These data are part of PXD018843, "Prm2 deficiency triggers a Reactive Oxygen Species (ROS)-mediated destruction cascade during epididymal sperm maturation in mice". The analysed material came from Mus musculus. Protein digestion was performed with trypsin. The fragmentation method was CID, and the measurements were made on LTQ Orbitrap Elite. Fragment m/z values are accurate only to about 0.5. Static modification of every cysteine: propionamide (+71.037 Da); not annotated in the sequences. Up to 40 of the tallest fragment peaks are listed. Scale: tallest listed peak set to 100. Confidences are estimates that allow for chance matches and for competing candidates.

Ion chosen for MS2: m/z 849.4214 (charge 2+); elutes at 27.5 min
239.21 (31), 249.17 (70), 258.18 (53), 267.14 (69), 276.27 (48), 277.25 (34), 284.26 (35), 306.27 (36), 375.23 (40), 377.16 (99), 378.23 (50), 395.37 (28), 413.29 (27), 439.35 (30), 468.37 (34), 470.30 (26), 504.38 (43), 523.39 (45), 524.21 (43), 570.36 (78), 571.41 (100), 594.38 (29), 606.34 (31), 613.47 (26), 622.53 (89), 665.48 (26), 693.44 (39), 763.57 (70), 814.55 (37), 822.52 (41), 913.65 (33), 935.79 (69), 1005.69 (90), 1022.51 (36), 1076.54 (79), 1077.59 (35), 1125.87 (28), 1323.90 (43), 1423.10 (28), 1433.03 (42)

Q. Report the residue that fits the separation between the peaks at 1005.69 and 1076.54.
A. With a residue mass of 71.04, alanine (A) matches the gap of 70.85.

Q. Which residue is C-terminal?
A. Lysine (K)

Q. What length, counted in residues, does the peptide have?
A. 15 residues in total.

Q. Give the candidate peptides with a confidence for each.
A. HEQQVAELSTAEVEK
Conf.: very high, 99%

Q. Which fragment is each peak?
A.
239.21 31 a2
249.17 70 b2-H2O
258.18 53 ?
267.14 69 b2
276.27 48 y2
277.25 34 ?
284.26 35 ?
306.27 36 ?
375.23 40 y3
377.16 99 ?
378.23 50 ?
395.37 28 b3
413.29 27 ?
439.35 30 ?
468.37 34 b8^2
470.30 26 ?
504.38 43 y4
523.39 45 b4
524.21 43 ?
570.36 78 ?
571.41 100 ?
594.38 29 a5
606.34 31 ?
613.47 26 ?
622.53 89 b5
665.48 26 a6
693.44 39 b6
763.57 70 y7
814.55 37 ?
822.52 41 b7
913.65 33 ?
935.79 69 ?
1005.69 90 y9
1022.51 36 b9
1076.54 79 y10
1077.59 35 y10+i
1125.87 28 ?
1323.90 43 b12
1423.10 28 b13
1433.03 42 ?

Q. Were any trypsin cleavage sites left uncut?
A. Zero.

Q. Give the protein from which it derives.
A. Uncharacterized protein C8orf74 homolog (Q80ZQ3), residues 164 to 178.

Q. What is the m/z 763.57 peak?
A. m/z 763.57 is y7: the last 7 residues (STAEVEK), charge 1+.

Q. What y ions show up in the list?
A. y2, y3, y4, y7, y9 and y10.